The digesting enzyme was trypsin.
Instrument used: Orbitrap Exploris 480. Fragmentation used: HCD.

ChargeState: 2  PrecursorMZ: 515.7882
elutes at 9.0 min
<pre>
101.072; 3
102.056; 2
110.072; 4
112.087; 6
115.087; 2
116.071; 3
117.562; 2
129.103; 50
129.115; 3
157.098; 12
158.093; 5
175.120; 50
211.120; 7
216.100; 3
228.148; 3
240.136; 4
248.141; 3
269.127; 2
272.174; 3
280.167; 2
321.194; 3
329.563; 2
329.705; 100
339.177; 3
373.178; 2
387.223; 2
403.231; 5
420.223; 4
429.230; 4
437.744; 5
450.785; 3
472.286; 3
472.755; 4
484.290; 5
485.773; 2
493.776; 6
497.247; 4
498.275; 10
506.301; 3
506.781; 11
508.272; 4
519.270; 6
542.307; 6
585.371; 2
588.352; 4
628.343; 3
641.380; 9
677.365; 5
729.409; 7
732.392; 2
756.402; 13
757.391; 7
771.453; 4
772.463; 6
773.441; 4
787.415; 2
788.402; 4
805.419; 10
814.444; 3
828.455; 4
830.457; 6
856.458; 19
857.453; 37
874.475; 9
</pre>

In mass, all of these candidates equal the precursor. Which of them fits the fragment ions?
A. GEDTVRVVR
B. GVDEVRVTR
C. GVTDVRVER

Best fit: C

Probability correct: 99%
Peak annotations: immonium E (102.056) | immonium R-NH3 (112.087) | a2+ (129.103) | immonium R (129.115) | b2+ (157.098) | y1-NH3+ (158.093) | y1+ (175.120) | b3-H2O+ (240.136) | y4++ (280.167) | y5-NH3++ (321.194) | y5++ (329.705) | b4+ (373.178) | y6++ (387.223) | y3+ (403.231) | b8-NH3++ (420.223) | y7-NH3++ (429.230) | y7++ (437.744) | int VRVE (484.290) | p-H2O++ (506.781) | y4-NH3+ (542.307) | b6+ (628.343) | y5-NH3+ (641.380) | y6-NH3+ (756.402) | y6+ (773.441) | b8+ (856.458) | y7-NH3+ (857.453) | y7+ (874.475)
Probably mixed in: ARQYPLER, charge 2, m/z 516.79; its peaks: b2+ (228.148) | b4+ (519.270) | y5+ (677.365) | b6+ (729.409) | y6+ (805.419)